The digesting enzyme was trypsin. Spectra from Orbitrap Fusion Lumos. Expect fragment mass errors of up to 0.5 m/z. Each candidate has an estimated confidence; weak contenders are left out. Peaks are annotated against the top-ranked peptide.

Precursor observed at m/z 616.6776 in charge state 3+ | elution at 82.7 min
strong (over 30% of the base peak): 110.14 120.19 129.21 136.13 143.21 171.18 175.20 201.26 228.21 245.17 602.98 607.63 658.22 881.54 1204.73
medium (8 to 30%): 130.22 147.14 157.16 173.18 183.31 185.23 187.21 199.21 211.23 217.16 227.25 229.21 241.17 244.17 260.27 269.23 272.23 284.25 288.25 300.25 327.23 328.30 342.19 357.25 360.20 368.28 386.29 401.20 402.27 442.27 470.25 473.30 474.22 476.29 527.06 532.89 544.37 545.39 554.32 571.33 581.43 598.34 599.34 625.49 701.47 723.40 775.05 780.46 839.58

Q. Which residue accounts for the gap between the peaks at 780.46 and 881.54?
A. The two peaks differ by 101.08; this matches threonine (T), residue mass 101.05.

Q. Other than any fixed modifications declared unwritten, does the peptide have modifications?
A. Modifications to report: none.

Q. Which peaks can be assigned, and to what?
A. 175.20 -> y1 | 288.25 -> y2 | 780.46 -> y6 | 881.54 -> y7 | 1204.73 -> y10 | 602.98 -> y10^2 | 775.05 -> y13^2 | 839.58 -> y14^2 | 171.18 -> b2 | 300.25 -> b3 | 157.16 -> y1-H2O | 625.49 -> y5-H2O | 723.40 -> b7-H2O | 143.21 -> a2 | 272.23 -> a3 | 554.32 -> y9^2 or y14-H2O^3 | 110.14 -> imm. H

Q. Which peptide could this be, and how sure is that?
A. AVEDTQPLITHLIELR
Confidence in the match: high

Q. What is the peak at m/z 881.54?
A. The signal at m/z 881.54 is annotated y7: the last 7 residues (THLIELR), charge 1+.

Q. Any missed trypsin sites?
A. Count: 0.